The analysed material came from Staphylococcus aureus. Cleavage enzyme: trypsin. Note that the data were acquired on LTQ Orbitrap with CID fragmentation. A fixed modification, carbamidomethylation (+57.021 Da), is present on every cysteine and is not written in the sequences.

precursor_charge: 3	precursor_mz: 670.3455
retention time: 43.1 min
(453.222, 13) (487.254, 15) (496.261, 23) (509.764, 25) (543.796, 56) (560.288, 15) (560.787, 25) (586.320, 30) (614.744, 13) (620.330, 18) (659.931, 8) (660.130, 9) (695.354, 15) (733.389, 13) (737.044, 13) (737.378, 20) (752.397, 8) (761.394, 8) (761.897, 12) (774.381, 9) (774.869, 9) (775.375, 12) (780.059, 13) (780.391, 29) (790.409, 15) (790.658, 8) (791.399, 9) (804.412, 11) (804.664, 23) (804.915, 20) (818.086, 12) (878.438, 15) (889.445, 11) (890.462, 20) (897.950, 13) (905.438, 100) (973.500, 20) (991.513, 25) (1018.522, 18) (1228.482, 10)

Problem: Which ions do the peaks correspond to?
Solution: y8(2+) 453.222 | y9(2+) 509.764 | y10(2+) 560.288 | y5 586.320 | b5 620.330 | y13(2+) 695.354 | y6 733.389 | y7 790.409 | b7 791.399 | y16-17(2+) 889.445 | b8 890.462 | y16(2+) 897.950 | y8 905.438 | b9-18 973.500 | b9 991.513 | y9 1018.522

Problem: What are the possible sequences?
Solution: TLEYIGNVTIN(+0.98)GFPNVEK
Probability correct: 99%

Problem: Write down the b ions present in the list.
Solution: b5, b7, b8 and b9.

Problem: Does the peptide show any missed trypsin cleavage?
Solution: There are none.

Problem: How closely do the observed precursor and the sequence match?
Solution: m/z (calc) = 670.3457; error = -0.3 ppm.

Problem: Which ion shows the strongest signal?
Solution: The peak at m/z 905.438 belongs to y8, i.e. the last 8 residues (NGFPNVEK), charge 1+.